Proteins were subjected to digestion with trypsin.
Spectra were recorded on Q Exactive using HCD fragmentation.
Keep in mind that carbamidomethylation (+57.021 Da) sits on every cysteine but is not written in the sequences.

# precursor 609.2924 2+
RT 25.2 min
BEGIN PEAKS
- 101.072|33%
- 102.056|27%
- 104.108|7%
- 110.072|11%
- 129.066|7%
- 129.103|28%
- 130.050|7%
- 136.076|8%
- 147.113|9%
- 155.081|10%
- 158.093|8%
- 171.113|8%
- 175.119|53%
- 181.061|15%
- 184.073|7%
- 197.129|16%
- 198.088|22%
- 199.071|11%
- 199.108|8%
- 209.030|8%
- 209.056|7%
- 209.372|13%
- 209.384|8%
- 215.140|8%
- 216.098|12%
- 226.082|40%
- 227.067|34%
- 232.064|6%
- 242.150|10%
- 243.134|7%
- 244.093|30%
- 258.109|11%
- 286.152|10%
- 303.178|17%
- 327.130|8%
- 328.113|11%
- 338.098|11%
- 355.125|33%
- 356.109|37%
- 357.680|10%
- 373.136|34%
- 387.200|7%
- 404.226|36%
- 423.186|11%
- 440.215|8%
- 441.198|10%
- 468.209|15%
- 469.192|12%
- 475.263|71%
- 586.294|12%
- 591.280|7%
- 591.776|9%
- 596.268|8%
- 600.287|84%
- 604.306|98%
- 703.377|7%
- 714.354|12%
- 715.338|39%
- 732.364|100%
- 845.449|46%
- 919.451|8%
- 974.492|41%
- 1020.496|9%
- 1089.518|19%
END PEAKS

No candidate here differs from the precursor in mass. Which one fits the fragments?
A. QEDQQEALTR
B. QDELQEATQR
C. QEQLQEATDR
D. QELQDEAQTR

The answer is B. Matched ions (b and y): 5 for A, 11 for B, 4 for C and 6 for D.

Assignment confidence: 99%
Peak identities:
* 101.07 = a1
* 102.06 = E immonium
* 158.09 = y1-NH3
* 175.12 = y1
* 215.14 = int EL-CO
* 216.10 = a2
* 226.08 = b2-H2O
* 227.07 = b2-NH3
* 242.15 = int LQ
* 243.13 = int EL
* 244.09 = b2
* 258.11 = int QE
* 286.15 = y2-NH3
* 303.18 = y2
* 355.13 = b3-H2O
* 356.11 = b3-NH3
* 357.68 = y6-H2O++
* 373.14 = b3
* 387.20 = y3-NH3
* 404.23 = y3
* 468.21 = b4-H2O
* 469.19 = b4-NH3
* 475.26 = y4
* 586.29 = y5-H2O
* 596.27 = b5-H2O
* 600.29 = p-H2O++
* 604.31 = y5
* 714.35 = y6-H2O
* 715.34 = y6-NH3
* 732.36 = y6
* 845.45 = y7
* 974.49 = y8
* 1089.52 = y9